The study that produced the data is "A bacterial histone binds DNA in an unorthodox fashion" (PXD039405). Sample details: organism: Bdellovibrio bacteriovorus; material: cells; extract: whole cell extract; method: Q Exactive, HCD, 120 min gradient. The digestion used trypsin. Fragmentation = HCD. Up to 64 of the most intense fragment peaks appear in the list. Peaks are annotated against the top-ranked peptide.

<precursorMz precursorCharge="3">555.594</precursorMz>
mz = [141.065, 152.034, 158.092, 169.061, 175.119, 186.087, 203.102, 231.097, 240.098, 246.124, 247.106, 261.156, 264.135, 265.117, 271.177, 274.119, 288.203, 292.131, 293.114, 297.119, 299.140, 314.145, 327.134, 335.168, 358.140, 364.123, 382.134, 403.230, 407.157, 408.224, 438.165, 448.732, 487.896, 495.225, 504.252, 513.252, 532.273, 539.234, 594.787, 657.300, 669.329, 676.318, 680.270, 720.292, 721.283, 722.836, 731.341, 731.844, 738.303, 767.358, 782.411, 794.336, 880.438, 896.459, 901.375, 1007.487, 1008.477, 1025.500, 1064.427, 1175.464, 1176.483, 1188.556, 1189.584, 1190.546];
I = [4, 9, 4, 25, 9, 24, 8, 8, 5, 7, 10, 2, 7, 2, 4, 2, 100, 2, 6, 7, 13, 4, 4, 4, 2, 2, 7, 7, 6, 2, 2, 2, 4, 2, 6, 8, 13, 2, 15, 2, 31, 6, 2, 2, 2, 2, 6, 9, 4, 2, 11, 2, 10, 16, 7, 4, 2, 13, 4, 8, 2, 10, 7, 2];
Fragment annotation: y2 288.203, y5 669.329, b2-17 169.061, b2 186.087, y7 896.459, y9(2+) 594.787, y8 1025.500, y4 532.273, int YY-28 299.140, y6 782.411, y9 1188.556, y1 175.119, y11-18(2+) iso1 731.844, y8(2+) 513.252, y3 403.230, int HED 382.134, int QY-28 264.135, b3-17 297.119, y11-18(2+) 731.341, int YEN 407.157, int YE 293.114, y8-18(2+) 504.252, y10(2+) 676.318, y5(2+) 335.168, int YY 327.134, y2-17 271.177, y8-18 1007.487, a2 158.092, b3 314.145, y8-17 1008.477, int HED-18 364.123, int YE-28 265.117, y7(2+) 448.732, int QY 292.131
Peptide matches: {"GQQYYENLHEDIR": "99%"}
Mods: none
Intensity explained: 76%
Backbone bonds with an ion: 11 of 12
Protein match: Small ribosomal subunit protein uS3 (rpsC, Q6MJ20)
Protein positions: 26-38
Species: Bdellovibrio bacteriovorus
Precursor neutral mass: 1663.760 Da